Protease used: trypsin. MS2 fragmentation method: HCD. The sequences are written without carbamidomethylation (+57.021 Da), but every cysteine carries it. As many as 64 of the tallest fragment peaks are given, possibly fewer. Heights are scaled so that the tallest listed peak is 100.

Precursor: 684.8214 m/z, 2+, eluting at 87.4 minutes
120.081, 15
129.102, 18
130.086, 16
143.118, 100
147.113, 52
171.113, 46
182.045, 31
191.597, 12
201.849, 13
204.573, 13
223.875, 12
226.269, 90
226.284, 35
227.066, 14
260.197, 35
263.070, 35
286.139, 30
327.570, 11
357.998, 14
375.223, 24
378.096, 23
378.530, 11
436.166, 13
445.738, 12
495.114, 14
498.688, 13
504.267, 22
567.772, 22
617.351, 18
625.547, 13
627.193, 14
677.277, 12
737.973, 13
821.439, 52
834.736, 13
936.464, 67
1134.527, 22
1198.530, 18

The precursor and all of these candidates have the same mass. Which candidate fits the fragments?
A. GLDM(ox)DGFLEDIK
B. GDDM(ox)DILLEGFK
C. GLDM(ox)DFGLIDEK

A.

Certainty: very strong, 99%
Explained peaks: 143.118 -> a(2), 936.464 -> y(8), 821.439 -> y(7), 147.113 -> y(1), 171.113 -> b(2), 263.070 -> DM(ox) internal, 260.197 -> y(2), 286.139 -> b(3), 375.223 -> y(3), 378.096 -> DM(ox)D internal, 504.267 -> y(4), 1134.527 -> y(10)-CH4SO, 129.102 -> y(1)-H2O, 617.351 -> y(5), 1198.530 -> y(10), 130.086 -> y(1)-NH3, 120.081 -> F immonium